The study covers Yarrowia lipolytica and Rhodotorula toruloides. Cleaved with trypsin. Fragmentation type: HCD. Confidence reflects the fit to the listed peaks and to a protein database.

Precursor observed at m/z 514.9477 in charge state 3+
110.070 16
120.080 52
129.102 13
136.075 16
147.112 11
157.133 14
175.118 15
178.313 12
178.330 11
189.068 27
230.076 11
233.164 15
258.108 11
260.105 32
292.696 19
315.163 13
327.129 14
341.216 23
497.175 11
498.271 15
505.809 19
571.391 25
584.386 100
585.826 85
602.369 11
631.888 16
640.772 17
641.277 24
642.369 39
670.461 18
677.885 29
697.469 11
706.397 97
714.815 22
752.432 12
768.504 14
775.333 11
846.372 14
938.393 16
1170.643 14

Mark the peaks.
[(129.102, "y1-H2O"), (147.112, "y1"), (189.068, "b2"), (260.105, "b3"), (292.696, "y5++"), (584.386, "y5"), (585.826, "y11++"), (642.369, "y12++"), (677.885, "y13++"), (697.469, "y6"), (706.397, "y14++"), (768.504, "y7"), (775.333, "b8"), (846.372, "b9"), (1170.643, "y11")]

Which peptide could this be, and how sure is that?
1. MGAIGSEEALPALRK (prob. 0.99)

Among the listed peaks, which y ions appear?
y1, y5, y6, y7, y11, y12, y13 and y14.

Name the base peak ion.
The m/z 584.386 peak is y5, meaning the last 5 residues (PALRK), charge 1+.

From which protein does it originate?
Deoxyhypusine hydroxylase (FGENESH: predicted gene_1.104, A0A0K3C5X8, Rhodotorula toruloides), residues 95 to 109.